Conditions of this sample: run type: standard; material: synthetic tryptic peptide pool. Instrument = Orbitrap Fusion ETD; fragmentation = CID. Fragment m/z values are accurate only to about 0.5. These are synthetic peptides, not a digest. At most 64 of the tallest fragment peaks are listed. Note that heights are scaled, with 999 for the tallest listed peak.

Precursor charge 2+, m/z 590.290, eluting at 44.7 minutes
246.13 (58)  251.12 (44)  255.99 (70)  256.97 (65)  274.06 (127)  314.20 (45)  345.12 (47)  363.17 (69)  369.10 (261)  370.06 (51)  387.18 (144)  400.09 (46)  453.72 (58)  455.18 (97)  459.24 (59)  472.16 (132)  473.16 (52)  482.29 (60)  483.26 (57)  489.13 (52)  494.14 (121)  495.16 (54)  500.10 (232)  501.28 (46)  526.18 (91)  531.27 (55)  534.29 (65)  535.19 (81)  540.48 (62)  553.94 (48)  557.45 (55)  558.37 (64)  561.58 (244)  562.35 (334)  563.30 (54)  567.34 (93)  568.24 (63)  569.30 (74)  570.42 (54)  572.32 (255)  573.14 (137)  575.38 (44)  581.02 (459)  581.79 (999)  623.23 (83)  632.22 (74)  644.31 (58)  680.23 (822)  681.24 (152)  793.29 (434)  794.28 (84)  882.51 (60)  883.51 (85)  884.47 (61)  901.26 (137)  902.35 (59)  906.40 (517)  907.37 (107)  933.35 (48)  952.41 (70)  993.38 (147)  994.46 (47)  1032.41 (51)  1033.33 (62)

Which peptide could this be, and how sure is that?
#1 WSLLGEMSEK - high

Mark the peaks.
363.17: y3
494.14: y4
623.23: y5
680.23: y6
793.29: y7
906.40: y8
453.72: y8^2
993.38: y9
274.06: b2
387.18: b3
500.10: b4
1033.33: b9
345.12: y3-H2O
255.99: b2-H2O
369.10: b3-H2O
482.29: b4-H2O
246.13: a2
472.16: a4
581.02: prec-H2O^2
370.06: b3-H2O 13C
495.16: y4 13C
501.28: b4 13C
681.24: y6 13C
794.28: y7 13C
907.37: y8 13C
994.46: y9 13C

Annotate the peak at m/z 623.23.
The signal at m/z 623.23 is annotated y5: the last 5 residues (EMSEK), charge 1+.

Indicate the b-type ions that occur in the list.
b2, b3, b4 and b9.

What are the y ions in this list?
y3, y4, y5, y6, y7, y8 and y9.